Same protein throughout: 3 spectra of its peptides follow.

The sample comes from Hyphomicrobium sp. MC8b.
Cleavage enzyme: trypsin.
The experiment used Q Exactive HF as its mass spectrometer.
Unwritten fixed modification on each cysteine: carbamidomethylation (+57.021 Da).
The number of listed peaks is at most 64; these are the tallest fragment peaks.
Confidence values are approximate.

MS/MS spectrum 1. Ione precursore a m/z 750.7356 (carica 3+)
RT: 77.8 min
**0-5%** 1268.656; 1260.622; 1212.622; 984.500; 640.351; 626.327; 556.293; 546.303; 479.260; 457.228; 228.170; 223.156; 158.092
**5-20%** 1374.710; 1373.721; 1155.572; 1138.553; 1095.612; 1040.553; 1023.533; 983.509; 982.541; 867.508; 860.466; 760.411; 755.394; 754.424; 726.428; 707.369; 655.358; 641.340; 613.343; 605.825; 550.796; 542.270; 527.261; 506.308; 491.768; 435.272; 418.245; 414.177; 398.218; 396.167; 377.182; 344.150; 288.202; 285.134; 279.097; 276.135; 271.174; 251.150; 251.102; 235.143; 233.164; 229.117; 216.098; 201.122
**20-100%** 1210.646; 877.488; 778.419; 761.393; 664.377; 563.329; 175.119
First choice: VKEFHILDIDYVNTGAFIR, confident, 99%
Ions assigned: 778.42 y7 | 563.33 y5 | 664.38 y6 | 877.49 y8 | 175.12 y1 | 761.39 y7-NH3 | 1210.65 b10 | 982.54 b8 | 641.34 b5 | 414.18 int(EFH) | 754.42 b6 | 1040.55 y9 | 1155.57 y10 | 201.12 int(LD-CO) | 860.47 y8-NH3 | 760.41 y7-H2O | 251.10 int(DY-CO) | 605.83 b10++ | 229.12 int(LD) | 506.31 y4 | 491.77 b8++ | 271.17 y2-NH3 | 435.27 y3 | 527.26 int(EFHI) | 1095.61 b9 | 867.51 b7 | 285.13 int(FH) | 418.25 y3-NH3 | 398.22 int(FHI) | 276.14 int(GAF) | 288.20 y2 | 396.17 int(EFH-H2O) | 1138.55 y10-NH3 | 613.34 a5 | 216.10 int(NT) | 1023.53 y9-NH3 | 726.43 a6 | 251.15 int(HI) | 279.10 int(DY) | 542.27 int(KEFH) | 377.18 int(YVN) | 228.17 b2 | 626.33 y11-NH3++ | 158.09 y1-NH3 | 546.30 y5-NH3 | 1268.66 y11 | 479.26 int(HILD) | 457.23 int(LDID) | 223.16 int(HI-CO)

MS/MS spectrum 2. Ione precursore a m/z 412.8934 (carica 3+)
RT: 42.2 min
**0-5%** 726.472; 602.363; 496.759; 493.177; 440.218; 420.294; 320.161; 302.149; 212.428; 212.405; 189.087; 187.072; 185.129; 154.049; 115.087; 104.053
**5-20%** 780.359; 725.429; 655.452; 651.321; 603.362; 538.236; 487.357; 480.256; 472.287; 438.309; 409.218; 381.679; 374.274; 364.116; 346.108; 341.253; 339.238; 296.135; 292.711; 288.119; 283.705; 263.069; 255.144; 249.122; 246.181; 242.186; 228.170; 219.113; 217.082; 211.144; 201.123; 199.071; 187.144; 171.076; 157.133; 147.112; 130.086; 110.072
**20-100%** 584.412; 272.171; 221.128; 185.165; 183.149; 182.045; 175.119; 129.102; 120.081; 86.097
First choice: DM(ox)TFAAPLKVK, confident, 99%
Ions assigned: 86.10 immonium L/I | 129.10 y1-H2O | 120.08 immonium F | 584.41 y5 | 246.18 y2 | 292.71 y5++ | 147.11 y1 | 374.27 y3 | 339.24 int(PLK) | 263.07 b2 | 130.09 y1-NH3 | 346.11 b3-H2O | 487.36 y4 | 438.31 int(PLKV) | 199.07 b2-CH4SO | 228.17 y2-H2O | 341.25 int(LKV) | 655.45 y6 | 364.12 b3 | 493.18 b4-H2O | 104.05 immonium M | 302.15 int(TFA-H2O) | 320.16 int(TFA)

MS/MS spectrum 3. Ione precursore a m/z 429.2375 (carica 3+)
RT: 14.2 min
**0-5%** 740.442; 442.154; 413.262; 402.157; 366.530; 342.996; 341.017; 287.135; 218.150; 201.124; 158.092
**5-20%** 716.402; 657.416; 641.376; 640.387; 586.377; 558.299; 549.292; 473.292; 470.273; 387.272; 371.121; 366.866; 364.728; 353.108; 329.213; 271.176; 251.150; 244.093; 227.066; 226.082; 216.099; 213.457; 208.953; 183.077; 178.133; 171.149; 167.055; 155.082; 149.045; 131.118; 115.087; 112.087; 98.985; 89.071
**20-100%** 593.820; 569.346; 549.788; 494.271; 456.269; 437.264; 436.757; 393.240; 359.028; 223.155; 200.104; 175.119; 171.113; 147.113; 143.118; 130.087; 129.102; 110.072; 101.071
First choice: VAQDSGAAIAARR, confident, 99%
Ions assigned: 175.12 y1 | 436.76 y9++ | 143.12 a2 | 569.35 y5-NH3 | 549.79 y11-NH3++ | 101.07 immonium Q | 200.10 int(GAA) | 494.27 y10++ | 593.82 y12++ | 456.27 y4-NH3 | 171.11 b2 | 393.24 y8++ | 558.30 y11++ | 112.09 immonium R-NH3 | 473.29 y4 | 640.39 y6-NH3 | 329.21 y6++ | 364.73 y7++ | 216.10 int(SGA) | 586.38 y5 | 271.18 a3 | 549.29 y11-H2O++ | 657.42 y6 | 287.14 int(SGAA) | 158.09 y1-NH3

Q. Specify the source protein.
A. DNA-directed RNA polymerase subunit beta (rpoB, A0A1I7NCW8, Hyphomicrobium facile).

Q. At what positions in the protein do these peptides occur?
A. DMTFAAPLKVK (94-104), VKEFHILDIDYVNTGAFIR (339-357), VAQDSGAAIAARR (717-729).

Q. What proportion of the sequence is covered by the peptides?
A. Covered residues: 43/1385 (3%).